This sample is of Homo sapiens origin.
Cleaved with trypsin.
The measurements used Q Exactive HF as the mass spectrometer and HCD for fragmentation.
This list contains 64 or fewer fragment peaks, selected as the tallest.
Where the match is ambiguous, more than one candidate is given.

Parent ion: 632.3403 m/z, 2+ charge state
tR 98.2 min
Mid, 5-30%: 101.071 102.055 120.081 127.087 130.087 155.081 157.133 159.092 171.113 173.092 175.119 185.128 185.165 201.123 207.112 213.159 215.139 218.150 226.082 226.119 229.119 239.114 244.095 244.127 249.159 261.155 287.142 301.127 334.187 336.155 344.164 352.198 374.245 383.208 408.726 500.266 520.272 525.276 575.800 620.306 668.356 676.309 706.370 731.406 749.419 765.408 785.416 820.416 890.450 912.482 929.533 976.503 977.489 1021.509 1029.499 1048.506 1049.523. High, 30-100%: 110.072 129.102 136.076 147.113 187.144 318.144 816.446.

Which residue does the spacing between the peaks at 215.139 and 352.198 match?
For a gap of 137.059, the match is histidine (H), with residue mass 137.059.

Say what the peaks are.
110.072 -> immonium H, 120.081 -> immonium F, 129.102 -> y1-H2O, 130.087 -> y1-NH3, 136.076 -> immonium Y, 147.113 -> y1, 187.144 -> a2, 201.123 -> int. ID-CO, 215.139 -> b2, 229.119 -> int. ID, 239.114 -> int. TH, 244.127 -> y2-NH3, 261.155 -> y2, 301.127 -> int. HY, 334.187 -> b3-H2O, 352.198 -> b3, 525.276 -> y8(2+), 575.800 -> y9(2+), 731.406 -> y6-H2O, 749.419 -> y6, 890.450 -> b7, 912.482 -> y7

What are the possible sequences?
ITHYFIDLNK
Confidence: near certain, 99%